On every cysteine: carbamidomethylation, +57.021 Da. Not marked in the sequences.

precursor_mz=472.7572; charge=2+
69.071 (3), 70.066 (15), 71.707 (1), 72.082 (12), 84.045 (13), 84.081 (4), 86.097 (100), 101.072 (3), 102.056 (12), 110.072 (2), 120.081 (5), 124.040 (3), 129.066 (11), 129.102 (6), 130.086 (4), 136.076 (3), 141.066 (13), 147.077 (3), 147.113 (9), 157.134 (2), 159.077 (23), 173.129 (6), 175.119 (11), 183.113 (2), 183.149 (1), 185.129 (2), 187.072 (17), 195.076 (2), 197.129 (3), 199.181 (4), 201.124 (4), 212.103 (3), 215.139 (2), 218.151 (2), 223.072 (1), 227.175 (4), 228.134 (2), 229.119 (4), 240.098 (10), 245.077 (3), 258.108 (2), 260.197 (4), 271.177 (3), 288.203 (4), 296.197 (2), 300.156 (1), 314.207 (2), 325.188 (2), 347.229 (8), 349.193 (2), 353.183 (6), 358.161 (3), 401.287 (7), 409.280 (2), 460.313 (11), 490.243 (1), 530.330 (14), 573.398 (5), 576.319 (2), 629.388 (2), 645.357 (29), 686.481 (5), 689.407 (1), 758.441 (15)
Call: GEIDELLR, confident
Modifications: none; Formula: C40H69N11O15; Calculated mass: 943.4975 Da; Precursor error: +2.5 ppm; Matched intensity: 59%; Bond coverage: 6 of 7; Order not fixed by the main ion series: G1-E2
What each peak is:
imm. E-H2O 84.045
imm. L/I 86.097
imm. E 102.056
a2 159.077
y1 175.119
b2 187.072
internal-LL-CO 199.181
internal-ID-CO 201.124
internal-LL 227.175
internal-ID 229.119
internal-DE 245.077
y2-NH3 271.177
y2 288.203
b3 300.156
internal-EID 358.161
y3 401.287
y4 530.330
y5 645.357
y6 758.441

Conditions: Proteins were cut into peptides with trypsin. Fragment ions were generated by HCD.